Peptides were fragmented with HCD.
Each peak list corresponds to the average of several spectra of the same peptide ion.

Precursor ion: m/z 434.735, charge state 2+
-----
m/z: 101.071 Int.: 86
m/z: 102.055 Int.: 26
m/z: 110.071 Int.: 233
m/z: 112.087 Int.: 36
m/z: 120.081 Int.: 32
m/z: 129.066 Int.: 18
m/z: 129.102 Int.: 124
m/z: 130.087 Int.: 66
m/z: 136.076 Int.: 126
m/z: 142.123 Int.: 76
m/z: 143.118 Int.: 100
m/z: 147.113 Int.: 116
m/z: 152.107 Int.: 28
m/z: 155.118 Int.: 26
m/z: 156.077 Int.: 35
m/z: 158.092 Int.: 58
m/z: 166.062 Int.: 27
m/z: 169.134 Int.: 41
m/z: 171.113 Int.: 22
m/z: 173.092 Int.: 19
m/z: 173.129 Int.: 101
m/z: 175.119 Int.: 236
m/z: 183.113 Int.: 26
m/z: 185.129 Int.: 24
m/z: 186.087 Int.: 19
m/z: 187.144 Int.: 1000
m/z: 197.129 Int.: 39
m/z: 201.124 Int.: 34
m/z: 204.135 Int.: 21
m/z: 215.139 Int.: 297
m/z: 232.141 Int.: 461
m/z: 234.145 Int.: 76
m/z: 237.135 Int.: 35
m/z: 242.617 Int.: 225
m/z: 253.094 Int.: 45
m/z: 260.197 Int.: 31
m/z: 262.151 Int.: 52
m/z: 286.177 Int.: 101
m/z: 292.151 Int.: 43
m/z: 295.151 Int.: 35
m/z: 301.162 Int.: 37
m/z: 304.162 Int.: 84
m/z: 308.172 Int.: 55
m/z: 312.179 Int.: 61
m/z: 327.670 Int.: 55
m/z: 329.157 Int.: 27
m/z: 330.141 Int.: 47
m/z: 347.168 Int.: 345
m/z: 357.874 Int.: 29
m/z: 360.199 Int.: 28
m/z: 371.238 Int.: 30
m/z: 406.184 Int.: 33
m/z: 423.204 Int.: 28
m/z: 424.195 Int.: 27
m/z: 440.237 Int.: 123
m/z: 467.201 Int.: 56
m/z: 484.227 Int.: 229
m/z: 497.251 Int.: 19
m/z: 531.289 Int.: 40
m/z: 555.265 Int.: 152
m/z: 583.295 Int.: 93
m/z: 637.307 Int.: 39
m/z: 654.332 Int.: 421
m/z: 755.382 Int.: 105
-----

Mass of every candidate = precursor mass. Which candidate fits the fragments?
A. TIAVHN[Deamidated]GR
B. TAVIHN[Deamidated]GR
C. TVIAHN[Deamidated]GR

Answer: A, TIAVHN[Deamidated]GR. Count the b and y ions that match: 11 for A, 7 for B and 8 for C.

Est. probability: 99%
Peak annotations: [(175.119, "y1"), (232.141, "y2"), (347.168, "y3"), (484.227, "y4"), (242.617, "y4++"), (583.295, "y5"), (292.151, "y5++"), (654.332, "y6"), (327.670, "y6++"), (215.139, "b2"), (286.177, "b3"), (158.092, "y1-NH3"), (329.157, "y3-H2O"), (330.141, "y3-NH3"), (467.201, "y4-NH3"), (197.129, "b2-H2O"), (187.144, "a2"), (143.118, "int(AV-CO)"), (171.113, "int(AV)"), (185.129, "int(IA)"), (237.135, "int(VH)"), (253.094, "int(HN[Deamidated])"), (308.172, "int(AVH)"), (423.204, "int(AVHN[Deamidated])"), (110.071, "immonium H"), (112.087, "immonium R-NH3")]